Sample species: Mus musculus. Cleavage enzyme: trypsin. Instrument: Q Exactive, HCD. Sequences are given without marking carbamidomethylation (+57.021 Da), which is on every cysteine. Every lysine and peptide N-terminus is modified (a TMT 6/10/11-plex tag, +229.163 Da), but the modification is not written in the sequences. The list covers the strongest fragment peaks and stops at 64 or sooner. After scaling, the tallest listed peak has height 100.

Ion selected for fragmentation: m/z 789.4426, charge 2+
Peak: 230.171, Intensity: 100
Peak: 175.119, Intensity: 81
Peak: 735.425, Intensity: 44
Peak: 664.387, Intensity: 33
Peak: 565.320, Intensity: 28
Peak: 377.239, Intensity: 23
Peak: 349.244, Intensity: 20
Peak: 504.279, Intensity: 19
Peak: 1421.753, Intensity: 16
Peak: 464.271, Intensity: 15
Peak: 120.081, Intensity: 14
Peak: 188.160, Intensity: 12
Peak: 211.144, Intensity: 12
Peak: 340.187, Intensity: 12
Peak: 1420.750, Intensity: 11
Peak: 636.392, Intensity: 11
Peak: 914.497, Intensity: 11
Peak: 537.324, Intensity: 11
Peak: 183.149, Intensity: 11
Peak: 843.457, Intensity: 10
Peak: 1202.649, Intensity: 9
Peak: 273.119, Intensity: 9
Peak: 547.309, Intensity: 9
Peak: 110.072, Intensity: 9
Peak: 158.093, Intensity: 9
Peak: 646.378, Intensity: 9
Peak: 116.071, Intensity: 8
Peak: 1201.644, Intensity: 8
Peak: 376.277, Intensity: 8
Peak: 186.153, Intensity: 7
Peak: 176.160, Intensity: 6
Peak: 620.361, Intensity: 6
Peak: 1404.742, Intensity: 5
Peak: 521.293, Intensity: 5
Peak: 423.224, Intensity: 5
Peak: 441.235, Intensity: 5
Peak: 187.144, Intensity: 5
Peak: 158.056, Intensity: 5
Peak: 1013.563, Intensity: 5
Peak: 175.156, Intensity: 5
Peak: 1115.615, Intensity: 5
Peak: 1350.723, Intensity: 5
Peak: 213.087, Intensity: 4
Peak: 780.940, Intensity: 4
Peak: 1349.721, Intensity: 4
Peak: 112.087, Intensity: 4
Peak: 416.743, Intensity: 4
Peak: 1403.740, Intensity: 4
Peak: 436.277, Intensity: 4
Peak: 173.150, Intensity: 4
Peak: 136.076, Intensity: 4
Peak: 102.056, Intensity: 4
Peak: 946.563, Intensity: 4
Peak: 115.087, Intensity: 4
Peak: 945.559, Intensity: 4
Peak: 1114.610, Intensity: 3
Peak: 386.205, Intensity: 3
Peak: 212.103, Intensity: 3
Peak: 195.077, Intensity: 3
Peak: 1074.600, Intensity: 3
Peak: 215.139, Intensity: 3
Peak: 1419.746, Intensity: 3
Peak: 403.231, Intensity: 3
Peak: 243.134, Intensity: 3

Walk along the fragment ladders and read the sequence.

The neutral mass is 1576.871 Da for the 2+ precursor at m/z 789.4426.

Starting from water plus a proton (19.018), the y series reads from the C-terminus:
y1 175.119: +156.101 = R
y3 403.231: +228.112 = tentatively D + L/I, or E + V, or M + P, order unknown
y4 504.279: +101.048 = T
y ion 843.457: +339.178 = an unresolved gap
y ion 914.497: +71.040 = A
y ion 1013.563: +99.066 = V
y ion 1114.610: +101.047 = T
y ion 1201.644: +87.034 = S
Final y -> MH+: 376.23 = F with the terminal +229.16

b series from the N-terminal end, starting value H+ (1.007):
b1 377.239: +376.232 = F with the terminal +229.16
b2 464.271: +87.032 = S
b3 565.320: +101.049 = T
b4 664.387: +99.067 = V
b5 735.425: +71.038 = A
b7 945.559: +210.134 = tentatively L/I + P, order unknown
b8 1074.600: +129.041 = E

Sequence with mass gaps: FSTVA(210.134 Da)ET(228.112 Da)R.

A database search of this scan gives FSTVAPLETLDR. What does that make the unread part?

210.134: PL, 210.137 by calculation
228.112: LD, 228.111 by calculation
Its calculated mass is 1576.866 Da, and the precursor gives 1576.871.

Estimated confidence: 0.99
What each peak is: immonium E 102.056, immonium R-NH3 112.087, immonium F 120.081, y1-NH3+ 158.093, y1+ 175.119, int(PL-CO) 183.149, int(TL-CO) 187.144, int(PL) 211.144, int(TL) 215.139, tag ion 230.171, int(LE) 243.134, y2-NH3+ 273.119, int(PLE) 340.187, a1+ 349.244, b1+ 377.239, y3-NH3+ 386.205, y3+ 403.231, a2+ 436.277, int(PLET) 441.235, b2+ 464.271, y4+ 504.279, a3+ 537.324, b3-H2O+ 547.309, b3+ 565.320, a4+ 636.392, b4-H2O+ 646.378, b4+ 664.387, b5+ 735.425, y7+ 843.457, y8+ 914.497, b7+ 945.559, b7+ M+1 946.563, y9+ 1013.563, b8+ 1074.600, y10+ 1114.610, y10+ M+1 1115.615, y11+ 1201.644, y11+ M+1 1202.649